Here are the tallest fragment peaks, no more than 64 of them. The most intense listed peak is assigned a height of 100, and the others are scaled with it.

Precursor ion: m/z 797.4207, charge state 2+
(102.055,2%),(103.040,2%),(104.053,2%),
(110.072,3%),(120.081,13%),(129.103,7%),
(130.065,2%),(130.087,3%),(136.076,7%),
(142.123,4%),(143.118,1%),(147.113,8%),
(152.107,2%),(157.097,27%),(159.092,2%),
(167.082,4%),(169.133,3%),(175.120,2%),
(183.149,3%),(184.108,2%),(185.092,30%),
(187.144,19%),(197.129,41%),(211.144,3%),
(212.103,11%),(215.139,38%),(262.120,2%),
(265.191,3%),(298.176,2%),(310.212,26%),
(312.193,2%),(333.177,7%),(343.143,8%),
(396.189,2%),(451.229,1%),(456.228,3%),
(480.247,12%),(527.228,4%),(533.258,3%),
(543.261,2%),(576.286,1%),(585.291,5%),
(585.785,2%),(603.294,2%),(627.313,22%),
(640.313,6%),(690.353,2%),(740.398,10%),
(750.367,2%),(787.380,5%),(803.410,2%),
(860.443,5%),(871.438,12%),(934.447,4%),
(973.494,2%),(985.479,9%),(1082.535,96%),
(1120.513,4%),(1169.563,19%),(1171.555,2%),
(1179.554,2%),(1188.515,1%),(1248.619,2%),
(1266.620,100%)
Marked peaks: y1 +K (147.113), y3 +GE (333.177), y4 +F (480.247), y5 +F (627.313), y6 +L (740.398), y7 +M (871.438), y8 +N (985.479), y9 +P (1082.535), y10 +S (1169.563), y10^2 (585.291), y11 +P (1266.620), y12^2 +I (690.353), b2 +LT (215.139), y1-H2O (129.103), y1-NH3 (130.087), y9-NH3^2 (533.258), y10-H2O^2 (576.286), y11-H2O (1248.619), b2-H2O (197.129), b3-H2O (310.212), a2 (187.144), int. PS-CO (157.097), int. PS-H2O (167.082), int. IP-CO (183.149), int. PN-CO (184.108), int. PS (185.092), int. IP (211.144), int. PN (212.103), int. IPS (298.176), int. TIP (312.193), int. PNM (343.143), int. PSPN (396.189), int. PNML (456.228), int. PSPNM (527.228), int. PNMLF (603.294), int. PSPNML (640.313), int. PNMLFF (750.367), imm E (102.055), imm M (104.053), imm F (120.081)
Sequence: LTIPSPNMLFFGEK
How sure: 0.99
Other possibilities: none close
Modifications: none | Chemical formula: C75H116N16O20S | Mass error: -0.3 ppm | Bond coverage: 11 of 13 | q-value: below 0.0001 | Organism: Bacillus subtilis | Measured neutral mass: 1592.827 Da | Residues whose order the peaks leave open: L1-T2, G12-E13

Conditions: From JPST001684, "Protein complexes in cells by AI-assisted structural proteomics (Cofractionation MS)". Sample: Bacillus subtilis subsp. subtilis str. 168. The sample: strain: 168. Proteins were proteolysed with trypsin. The peptides were measured on Q Exactive.